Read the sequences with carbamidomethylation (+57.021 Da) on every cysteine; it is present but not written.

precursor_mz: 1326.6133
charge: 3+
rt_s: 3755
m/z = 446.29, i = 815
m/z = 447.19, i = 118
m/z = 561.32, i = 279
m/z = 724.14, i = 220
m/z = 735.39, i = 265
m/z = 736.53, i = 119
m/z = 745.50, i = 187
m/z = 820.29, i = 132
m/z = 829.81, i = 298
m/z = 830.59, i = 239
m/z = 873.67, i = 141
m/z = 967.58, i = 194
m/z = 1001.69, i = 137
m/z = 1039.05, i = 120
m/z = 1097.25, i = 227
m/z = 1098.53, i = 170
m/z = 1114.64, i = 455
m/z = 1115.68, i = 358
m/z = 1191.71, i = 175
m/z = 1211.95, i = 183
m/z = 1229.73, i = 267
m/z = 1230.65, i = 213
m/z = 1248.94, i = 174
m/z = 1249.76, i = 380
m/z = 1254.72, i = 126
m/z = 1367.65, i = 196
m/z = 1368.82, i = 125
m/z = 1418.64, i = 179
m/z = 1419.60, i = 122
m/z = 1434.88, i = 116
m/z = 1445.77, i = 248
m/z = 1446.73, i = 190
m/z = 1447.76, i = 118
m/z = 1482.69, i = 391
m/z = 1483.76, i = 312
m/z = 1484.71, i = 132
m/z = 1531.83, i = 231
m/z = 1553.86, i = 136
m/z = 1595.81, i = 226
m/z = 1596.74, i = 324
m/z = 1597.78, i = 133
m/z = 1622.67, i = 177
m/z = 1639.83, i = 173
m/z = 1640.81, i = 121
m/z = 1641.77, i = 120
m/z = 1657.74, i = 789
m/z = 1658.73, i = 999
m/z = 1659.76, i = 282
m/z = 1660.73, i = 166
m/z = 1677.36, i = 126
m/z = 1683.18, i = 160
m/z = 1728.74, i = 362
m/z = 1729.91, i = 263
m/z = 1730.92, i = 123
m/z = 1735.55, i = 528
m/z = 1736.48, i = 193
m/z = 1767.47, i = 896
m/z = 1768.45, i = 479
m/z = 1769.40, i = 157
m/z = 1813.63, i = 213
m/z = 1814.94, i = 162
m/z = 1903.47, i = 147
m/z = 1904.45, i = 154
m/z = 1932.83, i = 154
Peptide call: YRGDQDATM[+15.9949]SILDISMMTGFAPDTDDLKQLAN[+0.9840]GVDR (good, 90%)
Modified residues: oxidation on M9 and deamidation on N32
Elemental formula: C166H265N45O62S3
Theoretical neutral mass: 3976.8129 Da
Mass error: +1.3 ppm
Matched intensity: 50%
Bond coverage: 15 of 35
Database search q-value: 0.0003
Protein: Complement C3 (C3, P01024)
Order not fixed by the main ion series: Y1-D6, A7-I11, S15-T18, G19-F20, P22-D23, T24-D25, K28-Q29, L30-A31, G33-R36
Fragment assignments:
| m/z | ion |
|---|---|
| 446.29 | y4 |
| 447.19 | y4+i |
| 561.32 | y5 |
| 735.39 | b6 |
| 736.53 | b6+i |
| 745.50 | y7 |
| 1001.69 | y9 |
| 1114.64 | y10 |
| 1115.68 | y10+i |
| 1229.73 | y11 |
| 1230.65 | y11+i |
| 1248.94 | y23^2 |
| 1254.72 | b11 |
| 1367.65 | b12 |
| 1368.82 | b12+i |
| 1445.77 | y13 |
| 1446.73 | y13+i |
| 1482.69 | b13 |
| 1483.76 | b13+i |
| 1595.81 | b14 |
| 1622.67 | y30^2 |
| 1639.83 | y15-H2O |
| 1657.74 | y15 |
| 1658.73 | y15+i |
| 1728.74 | y16 |
| 1729.91 | y16+i |
| 1932.83 | y18 |

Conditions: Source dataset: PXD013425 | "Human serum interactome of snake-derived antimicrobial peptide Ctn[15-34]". Taxon: Homo sapiens. Digestion of the proteins employed trypsin. Instrument: LTQ Orbitrap Velos (fragmentation by CID). Fragment masses are of low resolution, good to about 0.5 m/z.